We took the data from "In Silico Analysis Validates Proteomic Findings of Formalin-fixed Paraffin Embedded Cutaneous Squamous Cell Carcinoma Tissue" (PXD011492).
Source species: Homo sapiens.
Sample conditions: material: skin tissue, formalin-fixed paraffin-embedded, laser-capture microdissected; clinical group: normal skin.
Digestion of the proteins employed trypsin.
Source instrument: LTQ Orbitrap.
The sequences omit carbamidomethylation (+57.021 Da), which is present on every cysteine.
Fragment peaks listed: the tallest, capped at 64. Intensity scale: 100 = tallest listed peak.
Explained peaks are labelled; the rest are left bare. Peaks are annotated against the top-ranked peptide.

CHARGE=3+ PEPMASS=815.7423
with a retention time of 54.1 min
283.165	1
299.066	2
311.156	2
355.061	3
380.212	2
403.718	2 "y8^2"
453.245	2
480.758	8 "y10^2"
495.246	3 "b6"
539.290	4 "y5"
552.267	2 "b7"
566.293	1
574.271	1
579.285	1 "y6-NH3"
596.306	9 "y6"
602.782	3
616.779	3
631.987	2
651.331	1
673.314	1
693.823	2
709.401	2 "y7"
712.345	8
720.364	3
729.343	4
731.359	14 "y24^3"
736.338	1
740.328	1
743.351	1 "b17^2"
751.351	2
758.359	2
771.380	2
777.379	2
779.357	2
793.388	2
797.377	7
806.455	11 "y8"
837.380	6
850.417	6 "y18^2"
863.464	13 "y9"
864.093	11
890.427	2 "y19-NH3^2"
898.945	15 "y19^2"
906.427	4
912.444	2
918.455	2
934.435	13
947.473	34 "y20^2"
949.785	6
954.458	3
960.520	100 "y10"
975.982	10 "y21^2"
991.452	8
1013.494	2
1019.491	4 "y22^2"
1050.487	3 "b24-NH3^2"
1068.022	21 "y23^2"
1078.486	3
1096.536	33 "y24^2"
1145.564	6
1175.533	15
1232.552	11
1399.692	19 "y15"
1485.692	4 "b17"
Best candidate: GPVGPSGPPGKDGTSGHPGPIGPP[Oxidation]GPR
Est. probability: 65%